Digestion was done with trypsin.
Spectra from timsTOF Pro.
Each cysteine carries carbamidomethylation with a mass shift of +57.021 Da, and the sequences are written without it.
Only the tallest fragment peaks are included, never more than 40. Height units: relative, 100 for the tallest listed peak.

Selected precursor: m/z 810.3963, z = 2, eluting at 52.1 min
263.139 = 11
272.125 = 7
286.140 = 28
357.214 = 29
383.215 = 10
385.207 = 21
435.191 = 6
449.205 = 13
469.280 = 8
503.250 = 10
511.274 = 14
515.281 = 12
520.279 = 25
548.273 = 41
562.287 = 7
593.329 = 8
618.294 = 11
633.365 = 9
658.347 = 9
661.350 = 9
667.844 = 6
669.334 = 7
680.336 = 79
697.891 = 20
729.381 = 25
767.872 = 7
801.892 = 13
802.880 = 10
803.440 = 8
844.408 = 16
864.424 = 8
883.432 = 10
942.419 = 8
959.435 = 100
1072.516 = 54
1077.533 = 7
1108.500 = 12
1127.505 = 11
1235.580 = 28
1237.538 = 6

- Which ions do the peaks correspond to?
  {"383.215": "y3 +AHR", "511.274": "y5 +GA", "658.347": "y6 +F", "729.381": "y7 +A", "844.408": "y8 +D", "959.435": "y9 +N(deam)", "1072.516": "y10 +I", "1235.580": "y11 +Y", "618.294": "y11++", "286.140": "b3 +LGD", "385.207": "b4 +V", "548.273": "b5 +Y", "661.350": "b6 +I", "357.214": "a4", "520.279": "a5", "633.365": "a6", "263.139": "int. VY", "272.125": "int. GDV", "435.191": "int. GDVY"}

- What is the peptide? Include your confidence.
  LGDVYIN(deam)DAFGAAHR
P(correct): 0.99